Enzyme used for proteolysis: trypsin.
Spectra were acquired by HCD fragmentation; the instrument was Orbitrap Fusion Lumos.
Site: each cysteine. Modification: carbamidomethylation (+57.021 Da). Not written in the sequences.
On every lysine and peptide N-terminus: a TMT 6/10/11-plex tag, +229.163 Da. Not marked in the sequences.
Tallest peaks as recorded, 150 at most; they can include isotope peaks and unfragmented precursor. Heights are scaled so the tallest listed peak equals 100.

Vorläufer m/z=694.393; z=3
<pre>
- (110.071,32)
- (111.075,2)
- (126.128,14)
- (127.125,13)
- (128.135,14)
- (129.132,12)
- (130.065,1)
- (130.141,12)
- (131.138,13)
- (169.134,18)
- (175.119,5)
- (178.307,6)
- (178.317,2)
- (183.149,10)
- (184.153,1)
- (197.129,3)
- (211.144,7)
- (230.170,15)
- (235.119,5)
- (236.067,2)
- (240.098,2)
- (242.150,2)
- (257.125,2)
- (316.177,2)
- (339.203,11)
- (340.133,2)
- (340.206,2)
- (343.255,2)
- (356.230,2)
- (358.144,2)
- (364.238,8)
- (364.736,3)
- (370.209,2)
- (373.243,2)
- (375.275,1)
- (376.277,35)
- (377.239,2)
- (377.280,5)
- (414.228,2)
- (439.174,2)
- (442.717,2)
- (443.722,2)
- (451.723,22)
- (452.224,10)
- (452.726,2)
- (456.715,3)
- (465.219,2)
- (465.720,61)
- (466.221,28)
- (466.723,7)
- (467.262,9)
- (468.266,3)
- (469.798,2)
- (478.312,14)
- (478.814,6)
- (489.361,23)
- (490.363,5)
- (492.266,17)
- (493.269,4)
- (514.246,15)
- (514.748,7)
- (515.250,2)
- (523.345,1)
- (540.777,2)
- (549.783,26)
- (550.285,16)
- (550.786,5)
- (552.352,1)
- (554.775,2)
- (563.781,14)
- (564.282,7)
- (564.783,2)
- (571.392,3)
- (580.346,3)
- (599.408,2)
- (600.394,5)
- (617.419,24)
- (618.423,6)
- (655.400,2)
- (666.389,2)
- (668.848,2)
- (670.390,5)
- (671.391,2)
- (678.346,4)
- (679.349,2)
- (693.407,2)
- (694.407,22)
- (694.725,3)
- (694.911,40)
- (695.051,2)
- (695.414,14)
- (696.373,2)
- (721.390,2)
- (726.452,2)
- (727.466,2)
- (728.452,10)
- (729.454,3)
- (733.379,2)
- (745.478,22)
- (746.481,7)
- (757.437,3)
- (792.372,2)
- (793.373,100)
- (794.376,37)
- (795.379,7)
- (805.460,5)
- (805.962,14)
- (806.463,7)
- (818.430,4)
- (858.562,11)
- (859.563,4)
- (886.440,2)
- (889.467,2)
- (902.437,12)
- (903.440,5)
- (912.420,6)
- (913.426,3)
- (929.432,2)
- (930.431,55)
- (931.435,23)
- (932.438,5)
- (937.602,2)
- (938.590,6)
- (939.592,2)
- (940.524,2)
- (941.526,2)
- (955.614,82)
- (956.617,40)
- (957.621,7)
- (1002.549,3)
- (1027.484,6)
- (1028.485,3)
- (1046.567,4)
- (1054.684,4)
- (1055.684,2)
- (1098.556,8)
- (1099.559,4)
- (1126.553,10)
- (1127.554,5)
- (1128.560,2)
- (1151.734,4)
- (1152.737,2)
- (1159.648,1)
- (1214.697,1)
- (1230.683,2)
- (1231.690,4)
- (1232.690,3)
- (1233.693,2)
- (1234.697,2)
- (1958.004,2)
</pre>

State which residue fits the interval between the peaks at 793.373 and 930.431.
Taking the difference yields 137.058, in agreement with histidine (H), residue mass 137.059.

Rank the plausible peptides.
FDWDHPVPLQQIK (99%)

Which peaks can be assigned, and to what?
376.277 y1, 489.361 y2, 617.419 y3, 745.478 y4, 373.243 y4++, 858.562 y5, 955.614 y6, 478.312 y6++, 1054.684 y7, 1151.734 y8, 377.239 b1, 492.266 b2, 678.346 b3, 793.373 b4, 930.431 b5, 465.720 b5++, 1027.484 b6, 514.246 b6++, 1126.553 b7, 563.781 b7++, 668.848 b9++, 599.408 y3-H2O, 600.394 y3-NH3, 727.466 y4-H2O, 728.452 y4-NH3, 938.590 y6-NH3, 469.798 y6-NH3++, 912.420 b5-H2O, 456.715 b5-H2O++, 554.775 b7-H2O++, 902.437 a5, 1098.556 a7, 169.134 PV-CO internal, 183.149 PL-CO internal, 197.129 PV internal, 211.144 PL internal, 235.119 HP internal, 242.150 LQ internal, 257.125 QQ internal, 339.203 PLQ internal, 370.209 LQQ internal, 439.174 WDH internal, 467.262 PLQQ internal, 580.346 PLQQI internal, 110.071 imm. H, 230.170 whole tag, 126.128 tag reporter, 127.125 tag reporter, 128.135 tag reporter, 129.132 tag reporter, 130.141 tag reporter, 131.138 tag reporter, 111.075 imm. H iso1, 184.153 PL-CO internal iso1, 340.206 PLQ internal iso1, 377.280 y1 iso1, 466.221 b5++ iso1, 466.723 b5++ iso2, 468.266 PLQQ internal iso1, 478.814 y6++ iso1, 490.363 y2 iso1, 493.269 b2 iso1, 514.748 b6++ iso1, 515.250 b6++ iso2, 564.282 b7++ iso1, 564.783 b7++ iso2, 618.423 y3 iso1, 679.349 b3 iso1, 729.454 y4-NH3 iso1, 746.481 y4 iso1, 794.376 b4 iso1, 795.379 b4 iso2, 859.563 y5 iso1, 903.440 a5 iso1, 913.426 b5-H2O iso1, 931.435 b5 iso1, 932.438 b5 iso2, 939.592 y6-NH3 iso1, 956.617 y6 iso1, 957.621 y6 iso2, 1028.485 b6 iso1, 1055.684 y7 iso1, 1099.559 a7 iso1, 1127.554 b7 iso1, 1128.560 b7 iso2, 1152.737 y8 iso1
Looks chimeric with: ISLCDALIVR, 2+, precursor 694.91. Ions: 175.119 y1, 571.392 y5, 818.430 b5, 889.467 b6, 1002.549 b7, 1046.567 y9, 1214.697 b9